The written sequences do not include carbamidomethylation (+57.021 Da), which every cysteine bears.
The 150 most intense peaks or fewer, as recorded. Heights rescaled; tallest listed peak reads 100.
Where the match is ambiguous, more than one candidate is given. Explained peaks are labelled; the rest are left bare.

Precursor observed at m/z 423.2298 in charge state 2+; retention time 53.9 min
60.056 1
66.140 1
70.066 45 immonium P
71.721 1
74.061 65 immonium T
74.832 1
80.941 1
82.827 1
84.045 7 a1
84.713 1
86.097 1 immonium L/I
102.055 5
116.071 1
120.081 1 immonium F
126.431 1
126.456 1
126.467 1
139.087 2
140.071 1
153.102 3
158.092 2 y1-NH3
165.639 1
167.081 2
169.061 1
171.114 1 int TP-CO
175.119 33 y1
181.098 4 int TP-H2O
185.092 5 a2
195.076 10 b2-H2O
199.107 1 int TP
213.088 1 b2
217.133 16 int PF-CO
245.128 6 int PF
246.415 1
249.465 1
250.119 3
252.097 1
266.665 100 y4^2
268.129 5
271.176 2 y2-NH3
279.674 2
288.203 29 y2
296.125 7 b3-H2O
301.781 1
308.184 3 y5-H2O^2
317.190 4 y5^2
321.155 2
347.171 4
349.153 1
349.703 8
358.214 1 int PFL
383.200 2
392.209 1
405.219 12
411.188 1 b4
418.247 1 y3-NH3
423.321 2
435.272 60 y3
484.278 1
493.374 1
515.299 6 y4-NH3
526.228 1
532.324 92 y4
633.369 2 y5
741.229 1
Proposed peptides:
1. (pyro)-QTTPFLR - almost certain
Modifications: cyclisation to pyroglutamate on the N-terminus
Elemental formula: C39H60N10O11
Mass error: +0.9 ppm
Intensity explained: 88%
Backbone bonds with an ion: 5 of 6

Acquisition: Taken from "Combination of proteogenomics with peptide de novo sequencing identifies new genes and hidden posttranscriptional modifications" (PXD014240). In terms of species, the sample is from Sordaria macrospora. Experimental condition: strain: R19027 (wild type); genotype: wild type; genome: PRJNA391581; material: mycelium; time: 7 days; medium: BMM liquid medium; method: trypsin digestion, pH 8. The proteins were cleaved with trypsin.